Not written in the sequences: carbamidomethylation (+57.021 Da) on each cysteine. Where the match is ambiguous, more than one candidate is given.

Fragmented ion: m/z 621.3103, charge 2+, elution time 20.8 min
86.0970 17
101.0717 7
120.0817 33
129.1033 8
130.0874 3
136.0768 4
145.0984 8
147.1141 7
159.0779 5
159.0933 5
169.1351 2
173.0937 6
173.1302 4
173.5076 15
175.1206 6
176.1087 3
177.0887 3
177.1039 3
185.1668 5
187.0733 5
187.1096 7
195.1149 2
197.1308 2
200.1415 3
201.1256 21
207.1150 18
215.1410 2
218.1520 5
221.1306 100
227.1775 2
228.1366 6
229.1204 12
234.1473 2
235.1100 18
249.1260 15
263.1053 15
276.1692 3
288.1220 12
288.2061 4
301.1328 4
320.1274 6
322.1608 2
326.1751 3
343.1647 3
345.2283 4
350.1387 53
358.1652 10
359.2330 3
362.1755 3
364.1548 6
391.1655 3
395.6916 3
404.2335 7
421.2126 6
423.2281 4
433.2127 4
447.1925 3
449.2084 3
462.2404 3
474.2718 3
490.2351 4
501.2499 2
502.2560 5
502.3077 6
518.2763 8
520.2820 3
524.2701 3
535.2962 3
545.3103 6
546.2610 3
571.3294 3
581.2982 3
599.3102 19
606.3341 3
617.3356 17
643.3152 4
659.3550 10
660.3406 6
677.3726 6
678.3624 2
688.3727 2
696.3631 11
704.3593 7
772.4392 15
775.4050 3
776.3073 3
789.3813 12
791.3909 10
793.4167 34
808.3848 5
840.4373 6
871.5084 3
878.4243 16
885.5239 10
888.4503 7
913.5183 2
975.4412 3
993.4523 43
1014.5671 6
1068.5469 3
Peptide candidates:
- SFDVPPPPIDAS (confidence 0.99)
Molecular formula: C57H84N12O19
Precursor mass error: +6.8 ppm
Share of listed intensity explained: 32%
Cleavages seen: 7 of 11
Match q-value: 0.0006
Protein's organism: Saccharomyces cerevisiae
Measured neutral mass: 1240.606 Da
Order not shown by the fragments: S1-F2, P8-D10, A11-S12
Assignments:
imm L/I 86.0970
imm F 120.0817
y2-H2O 159.0779
y2 177.0887
a2 207.1150
b2 235.1100
PID internal 326.1751
b3 350.1387
FDV internal 362.1755
a4 421.2126
PPID internal 423.2281
b4 449.2084
y5 502.2560
PPPPI internal 502.3077
PPPID internal 520.2820
b5 546.2610
y6-H2O 581.2982
y6 599.3102
PPPPID internal 617.3356
b6 643.3152
y7 696.3631
y8-H2O 775.4050
y8 793.4167

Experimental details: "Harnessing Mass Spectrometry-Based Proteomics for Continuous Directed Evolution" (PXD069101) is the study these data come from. The sample was obtained from Saccharomyces cerevisiae. Recorded for this sample: method: nano C18 LC, Orbitrap Fusion DDA, label-free. Peptides were generated by digestion with trypsin. Fragmentation used: HCD.